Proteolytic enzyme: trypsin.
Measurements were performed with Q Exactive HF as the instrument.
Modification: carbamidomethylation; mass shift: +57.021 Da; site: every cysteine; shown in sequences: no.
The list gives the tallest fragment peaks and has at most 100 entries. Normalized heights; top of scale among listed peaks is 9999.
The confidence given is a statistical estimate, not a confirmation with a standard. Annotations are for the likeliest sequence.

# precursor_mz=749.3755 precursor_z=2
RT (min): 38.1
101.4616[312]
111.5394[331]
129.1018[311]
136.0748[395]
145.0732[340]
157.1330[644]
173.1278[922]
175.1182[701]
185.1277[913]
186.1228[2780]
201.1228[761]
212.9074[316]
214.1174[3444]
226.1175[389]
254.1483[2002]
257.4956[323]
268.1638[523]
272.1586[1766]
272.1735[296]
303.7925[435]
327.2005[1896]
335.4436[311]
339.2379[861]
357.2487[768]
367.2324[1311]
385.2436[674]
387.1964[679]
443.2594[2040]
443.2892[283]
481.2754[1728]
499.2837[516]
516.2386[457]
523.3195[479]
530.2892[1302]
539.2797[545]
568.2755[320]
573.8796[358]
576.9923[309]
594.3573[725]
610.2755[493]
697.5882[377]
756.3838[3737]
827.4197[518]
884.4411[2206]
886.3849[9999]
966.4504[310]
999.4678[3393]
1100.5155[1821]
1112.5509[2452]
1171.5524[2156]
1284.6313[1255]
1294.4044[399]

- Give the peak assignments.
  175.1182 = y1, 387.1964 = y3, 516.2386 = y4, 886.3849 = y8, 999.4678 = y9, 1100.5155 = y10, 1171.5524 = y11, 1284.6313 = y12, 214.1174 = b2, 327.2005 = b3, 499.2837 = b5, 481.2754 = b5-H2O, 594.3573 = b6-H2O, 186.1228 = a2, 157.1330 = int IA-CO, 185.1277 = int IA, 268.1638 = int IPG, 385.2436 = int VIAT

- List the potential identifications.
  NVIATIPGSEEPDR
Confidence in the match: highly likely